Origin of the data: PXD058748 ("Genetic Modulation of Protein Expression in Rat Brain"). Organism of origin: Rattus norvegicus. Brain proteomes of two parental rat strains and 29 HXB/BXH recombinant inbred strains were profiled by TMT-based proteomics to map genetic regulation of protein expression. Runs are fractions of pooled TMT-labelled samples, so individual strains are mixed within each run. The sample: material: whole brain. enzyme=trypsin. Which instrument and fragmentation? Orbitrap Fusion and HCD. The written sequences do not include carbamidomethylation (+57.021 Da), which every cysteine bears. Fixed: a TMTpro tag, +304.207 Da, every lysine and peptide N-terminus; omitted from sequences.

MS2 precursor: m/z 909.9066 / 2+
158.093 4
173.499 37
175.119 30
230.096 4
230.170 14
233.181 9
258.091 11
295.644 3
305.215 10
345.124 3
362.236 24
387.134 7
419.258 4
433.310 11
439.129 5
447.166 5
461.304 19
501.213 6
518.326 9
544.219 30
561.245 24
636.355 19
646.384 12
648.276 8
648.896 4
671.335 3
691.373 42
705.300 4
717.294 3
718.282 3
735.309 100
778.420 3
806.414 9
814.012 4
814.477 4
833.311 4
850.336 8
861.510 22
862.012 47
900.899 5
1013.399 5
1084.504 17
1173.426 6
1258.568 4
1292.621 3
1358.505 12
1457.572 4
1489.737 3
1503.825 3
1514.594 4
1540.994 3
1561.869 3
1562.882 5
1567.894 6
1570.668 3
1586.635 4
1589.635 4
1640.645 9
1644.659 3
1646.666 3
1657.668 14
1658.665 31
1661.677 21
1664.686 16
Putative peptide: GVGQCYDSSPCER - 99%
Molecular formula: C67[13C]7H116N20[15N]2O27S2
Share of listed intensity explained: 52%
Cleavages seen: 10 of 12
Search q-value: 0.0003
Precursor neutral mass: 1817.799 Da
Order taken from the database: P10-E12
Labelled peaks:
158.093 4 y1-NH3
173.499 37 ?
175.119 30 y1
230.096 4 internal PC-CO
230.170 14 ?
233.181 9 ?
258.091 11 internal PC
295.644 3 ?
305.215 10 cleaved tag
345.124 3 internal SPC
362.236 24 b1
387.134 7 internal PCE
419.258 4 ?
433.310 11 a2
439.129 5 internal CYD
447.166 5 y3-NH3
461.304 19 b2
501.213 6 ?
518.326 9 b3
544.219 30 y4-NH3
561.245 24 y4
636.355 19 ?
646.384 12 b4
648.276 8 y5
648.896 4 ?
671.335 3 ?
691.373 42 ?
705.300 4 ?
717.294 3 y6-H2O
718.282 3 y6-NH3
735.309 100 y6
778.420 3 a5
806.414 9 b5
814.012 4 ?
814.477 4 ?
833.311 4 y7-NH3
850.336 8 y7
861.510 22 ?
862.012 47 ?
900.899 5 precursor-H2O(2+)
1013.399 5 y8
1084.504 17 b7
1173.426 6 y9
1258.568 4 b9
1292.621 3 ?
1358.505 12 y11
1457.572 4 y12
1489.737 3 ?
1503.825 3 ?
1514.594 4 ?
1540.994 3 ?
1561.869 3 ?
1562.882 5 ?
1567.894 6 ?
1570.668 3 ?
1586.635 4 ?
1589.635 4 ?
1640.645 9 ?
1644.659 3 ?
1646.666 3 ?
1657.668 14 ?
1658.665 31 ?
1661.677 21 ?
1664.686 16 ?